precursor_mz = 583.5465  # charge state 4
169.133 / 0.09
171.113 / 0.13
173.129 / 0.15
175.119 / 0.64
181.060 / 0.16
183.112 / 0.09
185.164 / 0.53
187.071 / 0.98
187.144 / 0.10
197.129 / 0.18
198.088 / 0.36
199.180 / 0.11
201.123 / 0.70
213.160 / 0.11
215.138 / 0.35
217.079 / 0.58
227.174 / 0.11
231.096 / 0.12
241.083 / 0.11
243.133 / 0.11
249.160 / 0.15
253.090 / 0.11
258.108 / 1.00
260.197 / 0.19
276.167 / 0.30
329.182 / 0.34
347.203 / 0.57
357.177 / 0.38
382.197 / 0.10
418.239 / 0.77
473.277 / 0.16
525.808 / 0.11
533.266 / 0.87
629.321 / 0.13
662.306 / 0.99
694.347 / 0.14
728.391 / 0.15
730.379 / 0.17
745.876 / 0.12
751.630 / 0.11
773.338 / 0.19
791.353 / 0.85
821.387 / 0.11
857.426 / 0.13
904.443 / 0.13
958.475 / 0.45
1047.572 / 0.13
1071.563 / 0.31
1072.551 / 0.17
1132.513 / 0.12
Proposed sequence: GEAVITEVKGQVTDIEEDAATR, very high
PTMs: none
Formula: C97H163N27O39
Share of listed intensity explained: 70%
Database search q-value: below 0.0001
Protein match: DNA-directed RNA polymerase subunit beta' (rpoC, Q8DS47)
Species: Streptococcus mutans
Precursor neutral mass: 2330.157 Da
Order not fixed by the main ion series: G1-E2, I5-D14
Peak annotations: 171.113: internal-AV, 173.129: internal-VT-CO, 175.119: y1+, 183.112: internal-VT-H2O, 185.164: internal-VI-CO, 187.071: b2+, 187.144: internal-IT-CO, 197.129: internal-IT-H2O, 201.123: internal-VT, 213.160: internal-VI, 215.138: internal-IT, 231.096: internal-TE, 243.133: internal-IE, 258.108: b3+, 276.167: y2+, 329.182: a4+, 347.203: y3+, 357.177: b4+, 418.239: y4+, 533.266: y5+, 662.306: y6+, 773.338: y7-H2O+, 791.353: y7+, 904.443: y8+

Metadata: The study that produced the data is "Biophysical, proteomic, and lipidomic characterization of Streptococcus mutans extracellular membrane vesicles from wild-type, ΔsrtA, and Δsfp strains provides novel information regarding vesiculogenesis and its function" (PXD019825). This sample is of Streptococcus mutans serotype C origin. Sample details: material: cytoplasmic membrane; medium: Terleckyj defined medium; genotype: srtA deletion. The digesting enzyme was trypsin. Run on Q Exactive HF.